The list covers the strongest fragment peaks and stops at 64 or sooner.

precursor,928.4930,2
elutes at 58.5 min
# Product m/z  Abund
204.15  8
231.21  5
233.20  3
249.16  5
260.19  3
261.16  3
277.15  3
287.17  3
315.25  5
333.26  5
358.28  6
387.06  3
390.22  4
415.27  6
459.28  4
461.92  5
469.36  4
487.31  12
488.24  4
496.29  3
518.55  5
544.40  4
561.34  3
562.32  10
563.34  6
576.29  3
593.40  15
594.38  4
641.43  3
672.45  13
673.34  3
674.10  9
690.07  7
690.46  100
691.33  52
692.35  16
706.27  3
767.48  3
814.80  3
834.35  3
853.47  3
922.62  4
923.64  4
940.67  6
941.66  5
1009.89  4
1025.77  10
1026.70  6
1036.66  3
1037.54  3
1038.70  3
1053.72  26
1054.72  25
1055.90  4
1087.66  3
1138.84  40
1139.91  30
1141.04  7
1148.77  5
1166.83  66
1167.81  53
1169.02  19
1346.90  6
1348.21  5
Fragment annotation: 690.46 [y6]; 1166.83 [b10]; 1167.81 [b10 isotope]; 691.33 [y6 isotope]; 1053.72 [b9]; 593.40 [y5]; 672.45 [y6-H2O]; 1025.77 [a9]; 204.15 [y2]; 415.27 [b3]; 940.67 [b8]; 333.26 [y3]; 231.21 [a2]; 1148.77 [b10-H2O]; 315.25 [y3-H2O]; 922.62 [b8-H2O]; 594.38 [y5 isotope]; 496.29 [y4]; 1036.66 [b9-NH3]; 576.29 [y5-NH3]; 641.43 [b5]; 853.47 [b7]
Peptide: EERPEVLSLLPPYEGK
Chance of being right: 0.50
Alternatives: EERPEVLSLIPPYEGK, 0.50
Measured neutral mass: 1854.971 Da

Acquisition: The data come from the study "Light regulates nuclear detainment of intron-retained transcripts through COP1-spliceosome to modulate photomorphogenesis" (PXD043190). The material is from Arabidopsis thaliana. Sample details: genotype: DCS4 overexpression (Flag tag); treatment: immunoprecipitation bait DCS4 (Flag tag). Digested with trypsin. The peptide ions were fragmented by HCD; the mass spectrometer was Orbitrap Fusion. Fragment tolerance: 0.5 m/z.